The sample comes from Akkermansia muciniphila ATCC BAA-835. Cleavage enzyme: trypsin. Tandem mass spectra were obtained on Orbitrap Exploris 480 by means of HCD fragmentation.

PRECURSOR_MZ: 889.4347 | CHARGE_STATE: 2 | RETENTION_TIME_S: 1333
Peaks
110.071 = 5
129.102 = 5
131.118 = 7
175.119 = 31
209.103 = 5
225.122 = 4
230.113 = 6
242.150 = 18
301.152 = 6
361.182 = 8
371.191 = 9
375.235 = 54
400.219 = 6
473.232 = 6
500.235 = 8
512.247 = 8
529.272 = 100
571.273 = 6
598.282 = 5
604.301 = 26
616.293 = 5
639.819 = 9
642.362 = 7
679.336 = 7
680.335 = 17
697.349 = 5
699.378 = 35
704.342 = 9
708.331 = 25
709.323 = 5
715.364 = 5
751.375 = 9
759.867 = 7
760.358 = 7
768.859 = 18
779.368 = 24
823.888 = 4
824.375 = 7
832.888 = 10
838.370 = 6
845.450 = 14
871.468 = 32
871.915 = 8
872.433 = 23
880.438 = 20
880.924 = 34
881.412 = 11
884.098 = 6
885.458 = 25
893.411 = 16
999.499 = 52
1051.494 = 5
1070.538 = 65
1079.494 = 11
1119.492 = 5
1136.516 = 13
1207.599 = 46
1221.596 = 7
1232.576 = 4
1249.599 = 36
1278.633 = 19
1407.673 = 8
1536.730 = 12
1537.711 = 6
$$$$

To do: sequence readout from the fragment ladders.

Charge 2+ and m/z 889.4347 put the neutral mass of the precursor at 1776.855 Da.

y series read C-terminus first; origin at water plus a proton (19.018):
y1 175.119: +156.101 = R
y? 361.182: +186.063 = a gap consistent with W, or A + D, or E + G
y? 529.272: +168.090 = a gap consistent with A + P
y? 642.362: +113.090 = L/I
y? 699.378: +57.016 = G
y? 885.458: +186.080 = W
y? 999.499: +114.041 = N
y? 1070.538: +71.039 = A
y? 1207.599: +137.061 = H
y? 1278.633: +71.034 = A
y? 1407.673: +129.040 = E
y? 1536.730: +129.057 = E
What is left from the last y ion to MH+: 241.13 = a gap consistent with L/I + Q

Take a proton (1.007) as the start and read the b series from the N-terminus:
b2 242.150: +241.143 = a gap consistent with L/I + Q
b3 371.191: +129.041 = E
b4 500.235: +129.044 = E
b5 571.273: +71.038 = A
b6 708.331: +137.058 = H
b7 779.368: +71.037 = A
b8 893.411: +114.043 = N
b9 1079.494: +186.083 = W
b10 1136.516: +57.022 = G
b11 1249.599: +113.083 = L/I

These singly charged ions give only part of the sequence: [241.143 Da]EEAHANWGL[168.090 Da][186.063 Da]R. Any L could be I.

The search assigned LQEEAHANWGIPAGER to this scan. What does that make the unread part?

Gap 241.143 -> LQ (241.143)
Gap 168.090 -> PA (168.090)
Gap 186.063 -> GE (186.064)
Its calculated mass is 1776.854 Da, and the precursor gives 1776.855.

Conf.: firm, 99%
Peaks accounted for: 529.27: y5, 1070.54: y10, 999.50: y9, 1207.60: y11, 1249.60: b11, 699.38: y7, 880.92: p-NH3^2, 175.12: y1, 604.30: y11^2, 708.33: b6, 885.46: y8, 779.37: b7, 880.44: p-H2O^2, 1278.63: y12, 768.86: y14^2, 242.15: b2, 680.34: a6, 893.41: b8, 1136.52: b10, 1536.73: y14, 1079.49: b9, 832.89: y15^2, 639.82: y12^2, 371.19: b3, 704.34: y13^2, 751.38: a7, 1407.67: y13, 512.25: y5-NH3, 361.18: y3, 500.24: b4, 760.36: y14-NH3^2, 759.87: y14-H2O^2, 642.36: y6, 1221.60: a11, 824.38: y15-NH3^2, 571.27: b5, 110.07: immonium H, 1119.49: b10-NH3, 616.29: b11-H2O^2, 209.10: int(AH), 1051.49: a9, 225.12: b2-NH3, 1232.58: b11-NH3, 823.89: y15-H2O^2